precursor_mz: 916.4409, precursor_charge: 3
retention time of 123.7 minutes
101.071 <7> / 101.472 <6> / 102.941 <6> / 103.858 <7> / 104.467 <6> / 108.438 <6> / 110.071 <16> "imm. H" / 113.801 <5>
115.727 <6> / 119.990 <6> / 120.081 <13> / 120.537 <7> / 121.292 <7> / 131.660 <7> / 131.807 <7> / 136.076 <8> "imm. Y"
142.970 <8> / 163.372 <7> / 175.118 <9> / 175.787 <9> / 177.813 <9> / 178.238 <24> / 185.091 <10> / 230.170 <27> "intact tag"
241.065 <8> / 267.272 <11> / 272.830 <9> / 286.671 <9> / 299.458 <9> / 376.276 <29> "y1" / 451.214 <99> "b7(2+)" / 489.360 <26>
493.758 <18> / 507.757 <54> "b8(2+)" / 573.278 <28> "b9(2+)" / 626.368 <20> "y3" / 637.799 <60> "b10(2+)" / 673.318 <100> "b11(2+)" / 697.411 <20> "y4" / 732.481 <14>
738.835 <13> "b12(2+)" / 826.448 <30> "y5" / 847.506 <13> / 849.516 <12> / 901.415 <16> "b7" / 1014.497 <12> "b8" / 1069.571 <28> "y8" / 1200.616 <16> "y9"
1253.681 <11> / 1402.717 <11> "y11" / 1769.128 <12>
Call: (+229.16)-GSSHSTDLMEAMAMGSVEASYK(+229.16)
How sure: high, 99%
Calculated monoisotopic mass: 2746.3018 Da | Matched intensity: 64% | Bond coverage: 12 of 21 | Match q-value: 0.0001 | Source protein: Pyruvate kinase PKM (PKM, P11979) | Residues: 401-422 | Observed mass: 2746.301 Da | Order not fixed by the main ion series: G1-D7, G15-V17, S20-Y21

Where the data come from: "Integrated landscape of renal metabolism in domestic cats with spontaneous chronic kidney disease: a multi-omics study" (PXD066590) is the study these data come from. Derived from Felis catus. Sample conditions: material: kidney medulla. The proteins underwent trypsin digestion. Mass spectrometer: Orbitrap Fusion Lumos.